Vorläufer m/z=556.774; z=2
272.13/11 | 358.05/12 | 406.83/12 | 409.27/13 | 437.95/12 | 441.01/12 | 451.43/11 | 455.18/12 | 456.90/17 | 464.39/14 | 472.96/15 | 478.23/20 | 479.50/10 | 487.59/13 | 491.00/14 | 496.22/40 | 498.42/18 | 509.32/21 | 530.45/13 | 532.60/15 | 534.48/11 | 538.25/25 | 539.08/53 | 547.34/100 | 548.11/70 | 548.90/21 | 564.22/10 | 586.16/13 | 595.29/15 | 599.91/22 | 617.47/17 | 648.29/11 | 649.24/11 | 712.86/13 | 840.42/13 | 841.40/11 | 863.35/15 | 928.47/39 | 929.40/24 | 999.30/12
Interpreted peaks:
mz,ion
547.34,precursor-H2O++
496.22,y4
928.47,y8
929.40,y8 isotope
478.23,y4-H2O
617.47,b6
595.29,y5
409.27,y3
999.30,y9
272.13,b3
Call: IASDMVSYAR (high, 99%)
Mods: none
Molecular formula: C47H77N13O16S
Calculated mass: 1111.5332 Da
Share of listed intensity explained: 36%
Cleavages seen: 6 of 9
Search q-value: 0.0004
Species: Ceratopteris richardii
Precursor neutral mass: 1111.533 Da

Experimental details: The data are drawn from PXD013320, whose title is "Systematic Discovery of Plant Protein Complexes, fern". Material from Ceratopteris richardii was analysed. The sample: run type: fraction series; material: frond extract; extract: native extract, size exclusion chromatography. Enzyme: trypsin. Source instrument: Orbitrap Fusion. Low-resolution MS/MS; allow 0.5 m/z on fragment masses.